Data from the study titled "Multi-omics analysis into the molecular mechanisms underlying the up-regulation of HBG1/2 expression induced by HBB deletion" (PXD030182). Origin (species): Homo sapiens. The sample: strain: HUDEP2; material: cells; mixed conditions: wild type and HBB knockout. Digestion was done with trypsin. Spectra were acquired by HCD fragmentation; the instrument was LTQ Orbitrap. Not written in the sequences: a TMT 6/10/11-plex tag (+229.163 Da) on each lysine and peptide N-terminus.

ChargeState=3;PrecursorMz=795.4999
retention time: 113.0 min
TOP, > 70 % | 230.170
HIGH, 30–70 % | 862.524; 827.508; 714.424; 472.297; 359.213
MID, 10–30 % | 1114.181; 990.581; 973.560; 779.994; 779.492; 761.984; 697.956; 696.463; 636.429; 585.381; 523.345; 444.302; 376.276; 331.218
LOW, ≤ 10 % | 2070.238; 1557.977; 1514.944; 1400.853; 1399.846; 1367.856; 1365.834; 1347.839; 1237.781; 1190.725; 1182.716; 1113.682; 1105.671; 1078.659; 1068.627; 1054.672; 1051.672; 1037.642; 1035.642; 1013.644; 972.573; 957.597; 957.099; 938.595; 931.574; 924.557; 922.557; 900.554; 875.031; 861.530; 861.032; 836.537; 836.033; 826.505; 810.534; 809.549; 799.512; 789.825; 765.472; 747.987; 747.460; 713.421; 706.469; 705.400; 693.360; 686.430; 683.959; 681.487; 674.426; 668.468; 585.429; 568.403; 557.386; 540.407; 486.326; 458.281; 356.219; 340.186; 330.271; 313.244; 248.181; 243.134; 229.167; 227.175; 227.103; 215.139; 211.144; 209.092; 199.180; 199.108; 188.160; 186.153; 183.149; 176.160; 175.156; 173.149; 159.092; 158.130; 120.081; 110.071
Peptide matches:
1) EIIELPLKQPELFK: 99%
Elemental formula: C105[13C]12H193N20[15N]3O28 | Explained intensity: 81% | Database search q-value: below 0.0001 | Protein: ATPase family gene 2 protein homolog A (AFG2A, Q8NB90) | Position in protein: 367-380 | Observed mass: 2383.478 Da
Fragment matches:
- y(1)+, 376.276
- y(2)+, 523.345
- y(3)+, 636.429
- y(4)+, 765.472
- y(5)+, 862.524
- y(6)+, 990.581
- y(7)+, 1347.839
- y(7)++, 674.426
- y(9)+, 1557.977
- y(9)++, 779.492
- y(10)++, 836.033
- y(11)++, 900.554
- y(12)++, 957.099
- y(13)++, 1013.644
- b(1)+, 359.213
- b(2)+, 472.297
- b(3)+, 585.381
- b(4)+, 714.424
- b(5)+, 827.508
- b(6)+, 924.557
- b(7)+, 1037.642
- b(8)++, 697.956
- b(9)++, 761.984
- b(11)++, 875.031
- b(12)++, 931.574
- y(4)-H2O+, 747.460
- y(6)-H2O+, 972.573
- y(6)-NH3+, 973.560
- a(1)+, 331.218
- a(2)+, 444.302
- a(3)+, 557.386
- a(4)+, 686.430
- a(5)+, 799.512
- parent-NH3+++, 789.825
- int. LP-CO, 183.149
- int. PE-CO, 199.108
- int. II-CO, 199.180
- int. PE-H2O, 209.092
- int. LP, 211.144
- int. IE-CO, 215.139
- int. PE, 227.103
- int. II, 227.175
- int. IE, 243.134
- int. ELP, 340.186
- int. IIE, 356.219
- int. KQ, 486.326
- int. PLK, 568.403
- int. LPLK, 681.487
- int. PLKQ, 696.463
- int. PLKQPE, 922.557
- immonium F, 120.081
- whole tag, 230.170
- y(9)++ isotope, 779.994
- y(10)++ isotope, 836.537
- y(12)++ isotope, 957.597